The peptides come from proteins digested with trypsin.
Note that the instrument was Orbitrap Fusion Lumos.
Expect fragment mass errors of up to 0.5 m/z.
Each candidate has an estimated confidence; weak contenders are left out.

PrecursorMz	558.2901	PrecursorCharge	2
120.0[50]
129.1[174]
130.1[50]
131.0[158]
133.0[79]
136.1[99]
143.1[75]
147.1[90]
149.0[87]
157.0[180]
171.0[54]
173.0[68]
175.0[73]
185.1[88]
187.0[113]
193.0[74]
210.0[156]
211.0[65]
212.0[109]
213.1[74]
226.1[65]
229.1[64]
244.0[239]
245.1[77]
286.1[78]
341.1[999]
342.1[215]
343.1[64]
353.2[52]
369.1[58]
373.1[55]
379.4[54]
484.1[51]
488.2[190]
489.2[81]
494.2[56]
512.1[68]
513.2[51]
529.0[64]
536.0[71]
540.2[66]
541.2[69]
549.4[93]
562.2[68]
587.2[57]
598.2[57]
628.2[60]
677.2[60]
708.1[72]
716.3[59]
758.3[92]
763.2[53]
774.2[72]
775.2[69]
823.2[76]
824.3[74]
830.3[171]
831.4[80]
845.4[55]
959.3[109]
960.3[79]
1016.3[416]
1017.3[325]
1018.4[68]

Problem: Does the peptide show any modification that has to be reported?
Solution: No, there is none to report.

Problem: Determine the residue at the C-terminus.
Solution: Lysine, K.

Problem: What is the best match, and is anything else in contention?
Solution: VGEDQVFPPK
Confidence in the match: high, 99%

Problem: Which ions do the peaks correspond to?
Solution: 120.0 = immonium F; 129.1 = a2 or y1-H2O; 147.1 = y1; 157.0 = b2; 226.1 = y2-H2O; 244.0 = y2; 286.1 = b3; 341.1 = y3; 373.1 = a4; 488.2 = y4; 489.2 = y4 isotope; 512.1 = b5-NH3; 529.0 = b5; 549.4 = p-H2O^2; 587.2 = y5; 628.2 = b6; 758.3 = b7-NH3; 775.2 = b7; 830.3 = y7; 831.4 = y7 isotope; 959.3 = y8; 960.3 = y8 isotope; 1016.3 = y9; 1017.3 = y9 isotope